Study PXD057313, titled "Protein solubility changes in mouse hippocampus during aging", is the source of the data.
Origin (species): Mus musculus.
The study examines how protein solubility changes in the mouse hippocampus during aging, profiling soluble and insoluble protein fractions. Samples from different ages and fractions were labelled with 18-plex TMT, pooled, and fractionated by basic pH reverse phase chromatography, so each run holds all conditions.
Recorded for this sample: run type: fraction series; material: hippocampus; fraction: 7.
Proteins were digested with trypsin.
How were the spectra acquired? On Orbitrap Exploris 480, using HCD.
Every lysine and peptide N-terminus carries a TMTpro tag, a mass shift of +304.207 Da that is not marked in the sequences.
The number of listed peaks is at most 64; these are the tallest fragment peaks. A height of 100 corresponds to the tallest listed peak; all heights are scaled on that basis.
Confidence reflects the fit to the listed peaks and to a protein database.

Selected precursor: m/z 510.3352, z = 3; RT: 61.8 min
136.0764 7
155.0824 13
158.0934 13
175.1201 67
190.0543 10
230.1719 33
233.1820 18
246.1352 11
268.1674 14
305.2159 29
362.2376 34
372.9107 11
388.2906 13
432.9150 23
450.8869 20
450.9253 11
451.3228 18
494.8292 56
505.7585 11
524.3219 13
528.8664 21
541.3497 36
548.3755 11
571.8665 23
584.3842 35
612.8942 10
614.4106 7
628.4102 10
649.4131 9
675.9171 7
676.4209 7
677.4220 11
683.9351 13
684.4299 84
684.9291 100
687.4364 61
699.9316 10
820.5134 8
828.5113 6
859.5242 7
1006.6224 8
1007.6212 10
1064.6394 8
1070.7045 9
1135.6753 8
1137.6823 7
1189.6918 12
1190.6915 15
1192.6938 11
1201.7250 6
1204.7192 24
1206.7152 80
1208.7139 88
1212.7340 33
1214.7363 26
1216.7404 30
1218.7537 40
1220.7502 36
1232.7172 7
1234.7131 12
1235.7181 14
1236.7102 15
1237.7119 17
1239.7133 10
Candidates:
1. GPPKPGIVR	confident, 99%
Matched intensity: 24%
From protein: Transcriptional repressor p66-beta (Gatad2b, Q8VHR5)
Neutral mass: 1527.984 Da
Order taken from the database: P3-K4, P5-G6
Identified fragments:
* 158.0934 = y1-NH3
* 175.1201 = y1
* 268.1674 = int(PGI)
* 305.2159 = whole tag
* 362.2376 = b1
* 494.8292 = b4++
* 524.3219 = y5-NH3
* 541.3497 = y5
* 571.8665 = b6++
* 584.3842 = y8++
* 628.4102 = b7++
* 1070.7045 = y7